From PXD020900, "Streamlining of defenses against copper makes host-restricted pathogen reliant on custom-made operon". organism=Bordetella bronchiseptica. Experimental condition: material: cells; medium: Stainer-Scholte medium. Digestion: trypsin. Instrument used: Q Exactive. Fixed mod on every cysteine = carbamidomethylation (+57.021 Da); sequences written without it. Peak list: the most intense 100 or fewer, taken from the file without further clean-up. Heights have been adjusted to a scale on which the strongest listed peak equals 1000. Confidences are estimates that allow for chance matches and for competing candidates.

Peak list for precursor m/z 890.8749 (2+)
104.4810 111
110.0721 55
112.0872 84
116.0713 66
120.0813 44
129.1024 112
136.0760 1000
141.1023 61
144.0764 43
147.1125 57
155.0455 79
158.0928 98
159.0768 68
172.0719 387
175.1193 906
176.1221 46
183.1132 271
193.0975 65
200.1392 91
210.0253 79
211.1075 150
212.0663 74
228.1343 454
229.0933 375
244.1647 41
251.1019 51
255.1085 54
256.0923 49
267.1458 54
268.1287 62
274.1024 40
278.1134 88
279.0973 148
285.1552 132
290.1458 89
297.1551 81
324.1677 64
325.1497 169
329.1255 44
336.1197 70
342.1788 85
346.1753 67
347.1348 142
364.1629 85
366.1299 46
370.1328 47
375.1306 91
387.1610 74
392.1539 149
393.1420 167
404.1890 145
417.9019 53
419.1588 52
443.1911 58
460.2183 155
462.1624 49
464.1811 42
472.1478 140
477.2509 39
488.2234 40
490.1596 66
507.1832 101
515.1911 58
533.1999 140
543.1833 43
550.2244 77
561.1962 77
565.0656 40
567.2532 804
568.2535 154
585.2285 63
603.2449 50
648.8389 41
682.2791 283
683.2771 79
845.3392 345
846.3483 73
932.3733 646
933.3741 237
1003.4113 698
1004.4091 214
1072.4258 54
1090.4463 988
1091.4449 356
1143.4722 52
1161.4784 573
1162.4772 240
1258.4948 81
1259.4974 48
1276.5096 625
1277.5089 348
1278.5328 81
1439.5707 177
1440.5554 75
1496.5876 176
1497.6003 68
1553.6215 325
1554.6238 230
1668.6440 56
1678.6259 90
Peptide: INGGYDASASYDYNDR - almost certain
Formula: C75H105N21O30 | Precursor mass error: +0.9 ppm | Intensity explained: 80% | Bond coverage: 14 of 15 | Protein: TonB-dependent vitamin B12 receptor (L490_4280, A0ABR4RIZ5) | Location: 237-252 | Residues the ladder does not order: I1-N2
Peak annotations: 136.0760: immonium Y | 1090.4463: y9 | 175.1193: y1 | 567.2532: y4 | 1003.4113: y8 | 932.3733: y7 | 1276.5096: y11 | 1161.4784: y10 | 228.1343: b2 | 172.0719: int. NG | 229.0933: int. NGG | 1091.4449: y9+i | 1277.5089: y11+i | 845.3392: y6 | 1553.6215: y14 | 682.2791: y5 | 1162.4772: y10+i | 933.3741: y7+i | 1554.6238: y14+i | 1004.4091: y8+i | 1439.5707: y12 | 1496.5876: y13 | 325.1497: b4-NH3 | 393.1420: int. DYN | 568.2535: y4+i | 211.1075: b2-NH3 | 392.1539: int. NGGY | 279.0973: int. YD | 404.1890: y3 | 285.1552: b3 | 158.0928: y1-NH3 | 200.1392: a2 | 290.1458: y2 | 278.1134: int. YN | 342.1788: b4 | 112.0872: immonium R-NH3 | 1258.4948: y11-H2O | 683.2771: y5+i | 550.2244: y4-NH3 | 387.1610: y3-NH3 | 846.3483: y6+i | 336.1197: int. GYD | 1497.6003: y13+i | 159.0768: int. AS | 324.1677: b4-H2O | 268.1287: b3-NH3 | 267.1458: b3-H2O | 1072.4258: y9-H2O | 1143.4722: y10-H2O | 251.1019: int. SY | 603.2449: b6-NH3 | 256.0923: int. DAS-H2O | 1259.4974: y11-H2O+i | 366.1299: int. SYD | 176.1221: y1+i | 144.0764: int. NG-CO | 274.1024: int. DAS